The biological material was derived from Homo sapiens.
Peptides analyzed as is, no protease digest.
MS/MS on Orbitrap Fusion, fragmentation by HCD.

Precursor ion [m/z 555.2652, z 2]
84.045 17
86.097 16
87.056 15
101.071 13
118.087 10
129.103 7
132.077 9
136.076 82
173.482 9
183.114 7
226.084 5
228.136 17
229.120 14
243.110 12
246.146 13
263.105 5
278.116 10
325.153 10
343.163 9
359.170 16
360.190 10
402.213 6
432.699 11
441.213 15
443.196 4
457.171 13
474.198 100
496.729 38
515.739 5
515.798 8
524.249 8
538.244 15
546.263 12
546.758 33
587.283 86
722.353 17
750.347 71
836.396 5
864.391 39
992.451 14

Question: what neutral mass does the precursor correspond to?
It is 1108.516 Da, since (m/z − 1.00728) × 2 gives that value.

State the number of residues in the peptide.
The peptide has 9 residues.

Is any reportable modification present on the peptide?
No modifications to list.

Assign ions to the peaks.
84.045,Q-NH3 immonium
86.097,L/I immonium
87.056,N immonium
101.071,Q immonium
118.087,y1
136.076,Y immonium
228.136,y2-H2O
229.120,y2-NH3
243.110,internal NQ
246.146,y2
278.116,internal YN
343.163,y3-NH3
359.170,b3
360.190,y3
432.699,b7 2+
457.171,b4-NH3
474.198,b4
496.729,b8 2+
546.263,parent-H2O 2+
546.758,parent-NH3 2+
587.283,b5
722.353,a6
750.347,b6
836.396,a7
864.391,b7
992.451,b8

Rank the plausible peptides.
RSDDIYNQV - 99%

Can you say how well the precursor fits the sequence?
A theoretical m/z of 555.2647 puts the error at +0.9 ppm.